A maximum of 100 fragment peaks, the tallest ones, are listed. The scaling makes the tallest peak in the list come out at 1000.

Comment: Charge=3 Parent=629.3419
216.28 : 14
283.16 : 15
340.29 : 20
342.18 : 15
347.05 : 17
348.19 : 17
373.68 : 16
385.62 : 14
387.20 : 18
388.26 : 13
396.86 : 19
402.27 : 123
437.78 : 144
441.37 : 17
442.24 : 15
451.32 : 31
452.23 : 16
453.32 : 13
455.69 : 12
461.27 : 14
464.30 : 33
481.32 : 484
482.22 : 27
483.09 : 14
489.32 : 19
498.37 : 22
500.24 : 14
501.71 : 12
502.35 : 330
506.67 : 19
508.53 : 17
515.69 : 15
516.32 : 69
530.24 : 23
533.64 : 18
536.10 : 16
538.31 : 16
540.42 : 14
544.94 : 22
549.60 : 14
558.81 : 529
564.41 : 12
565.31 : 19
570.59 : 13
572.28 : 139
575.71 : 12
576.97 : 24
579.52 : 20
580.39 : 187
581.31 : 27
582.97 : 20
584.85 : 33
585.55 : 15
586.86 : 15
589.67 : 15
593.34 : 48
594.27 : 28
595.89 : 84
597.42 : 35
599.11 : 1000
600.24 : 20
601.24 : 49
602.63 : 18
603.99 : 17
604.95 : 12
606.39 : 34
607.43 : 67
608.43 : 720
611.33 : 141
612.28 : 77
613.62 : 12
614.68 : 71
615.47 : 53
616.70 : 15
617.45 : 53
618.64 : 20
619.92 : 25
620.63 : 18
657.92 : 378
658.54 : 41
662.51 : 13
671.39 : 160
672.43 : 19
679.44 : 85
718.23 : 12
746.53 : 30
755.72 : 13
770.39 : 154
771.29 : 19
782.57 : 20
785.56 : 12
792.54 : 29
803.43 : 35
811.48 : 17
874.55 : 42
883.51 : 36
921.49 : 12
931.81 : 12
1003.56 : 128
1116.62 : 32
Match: [+304.2071]-ALQEGAEIVVC[+57.0215]T[-18.0106]PGR
Match confidence: high, 85%
Modified residues: a TMTpro tag on the N-terminus, carbamidomethylation on C11 and dehydration on T12; Elemental formula: C75[13C]7H137N21[15N]2O25S; Monoisotopic mass: 1885.0052 Da; Intensity explained: 46%; Bond coverage: 8 of 14; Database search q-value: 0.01; Taxon: Homo sapiens; Observed mass: 1885.004 Da
Peak identities: 402.27 b5(2+) | 437.78 b6(2+) | 502.35 b7(2+) | 558.81 b8(2+) | 572.28 y5 | 608.43 b9(2+) | 617.45 b3 | 618.64 b3 iso1 | 657.92 b10(2+) | 671.39 y6 | 672.43 y6 iso1 | 746.53 b4 | 770.39 y7 | 771.29 y7 iso1 | 803.43 b5 | 874.55 b6 | 883.51 y8 | 1003.56 b7 | 1116.62 b8

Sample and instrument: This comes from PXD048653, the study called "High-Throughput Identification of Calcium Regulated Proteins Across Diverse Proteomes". In terms of species, the sample is from Homo sapiens. HEK293T lysate mixed with EGTA, CaCl2, MgCl2 or both, heated 42-62 °C, soluble fraction collected; reduced, alkylated, SP3 cleanup, LysC/trypsin digestion, TMTpro labelling, fractionation; Orbitrap Eclipse LC-MS/MS. Sample conditions: strain: HEK293T; material: cell lysate, soluble fraction after heating; treatment: thermal gradient 42-62 °C (PISA); fraction: 2. Proteolysis: trypsin. Peptides were fragmented with CID and the spectra were recorded on Orbitrap Eclipse. Fragments were measured at unit resolution, so match them within 0.5 m/z.